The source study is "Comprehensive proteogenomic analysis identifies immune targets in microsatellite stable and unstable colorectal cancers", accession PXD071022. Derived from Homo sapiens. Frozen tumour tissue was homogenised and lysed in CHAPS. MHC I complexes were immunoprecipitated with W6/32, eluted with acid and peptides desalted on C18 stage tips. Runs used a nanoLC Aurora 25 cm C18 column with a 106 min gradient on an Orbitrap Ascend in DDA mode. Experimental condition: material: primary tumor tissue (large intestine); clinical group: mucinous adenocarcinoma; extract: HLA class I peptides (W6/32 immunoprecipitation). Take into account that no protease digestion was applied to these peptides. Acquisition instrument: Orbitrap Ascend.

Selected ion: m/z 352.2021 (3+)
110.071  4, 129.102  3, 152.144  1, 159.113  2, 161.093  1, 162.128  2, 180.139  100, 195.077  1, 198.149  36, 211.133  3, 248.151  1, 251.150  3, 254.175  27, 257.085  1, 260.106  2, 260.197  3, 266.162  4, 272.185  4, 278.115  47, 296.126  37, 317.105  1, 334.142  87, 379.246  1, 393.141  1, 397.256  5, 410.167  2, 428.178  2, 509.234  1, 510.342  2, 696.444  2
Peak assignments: y3 (397.256); imm. H (110.071); y2 (260.197); y4 (510.342); y6 (696.444); b4-H2O (428.178); y3-H2O (379.246)
Sequence: QETSVIHKI (90%)
Error: +2.5 ppm
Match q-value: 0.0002
Precursor neutral mass: 1053.584 Da
Order taken from the database: Q1-T3, S4-V5, K8-I9